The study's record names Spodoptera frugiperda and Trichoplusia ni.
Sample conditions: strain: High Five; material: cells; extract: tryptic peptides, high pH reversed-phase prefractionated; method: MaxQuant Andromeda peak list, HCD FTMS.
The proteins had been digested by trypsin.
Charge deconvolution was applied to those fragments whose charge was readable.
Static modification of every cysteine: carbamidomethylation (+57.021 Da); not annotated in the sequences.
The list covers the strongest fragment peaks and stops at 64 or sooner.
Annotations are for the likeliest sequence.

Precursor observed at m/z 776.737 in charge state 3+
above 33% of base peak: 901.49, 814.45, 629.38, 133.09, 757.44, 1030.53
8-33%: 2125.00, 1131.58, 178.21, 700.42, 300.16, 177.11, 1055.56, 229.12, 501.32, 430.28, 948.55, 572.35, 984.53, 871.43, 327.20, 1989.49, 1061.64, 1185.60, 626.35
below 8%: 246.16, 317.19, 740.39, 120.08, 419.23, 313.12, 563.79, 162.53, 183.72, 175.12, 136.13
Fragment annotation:
| m/z | ion |
|---|---|
| 175.12 | y1 +R |
| 246.16 | y2 +A |
| 317.19 | y3 +A |
| 430.28 | y4 +L |
| 501.32 | y5 +A |
| 572.35 | y6 +A |
| 629.38 | y7 +G |
| 700.42 | y8 +A |
| 757.44 | y9 +G |
| 814.45 | y10 +G |
| 901.49 | y11 +S |
| 1030.53 | y12 +E |
| 1131.58 | y13 +T |
| 229.12 | b2 +LD |
| 300.16 | b3 +A |
| 626.35 | b6 +LNV |
| 740.39 | b8 +GG |
| 871.43 | b9 +M |
| 984.53 | b10 +L |
| 1055.56 | b11 +A |
| 1185.60 | y14-NH3 |
| 327.20 | int LNV |
Leading candidate: LDALNVGGMLAAATESGGAGAALAAR [confident, 99%]
Modifications: none; Calculated mass: 2327.1903 Da; Share of listed intensity explained: 73%; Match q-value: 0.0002; Protein: Exocyst complex component 1 (LOC113505914, A0A7E5WUR5); Position in protein: 63-88; Organism: Trichoplusia ni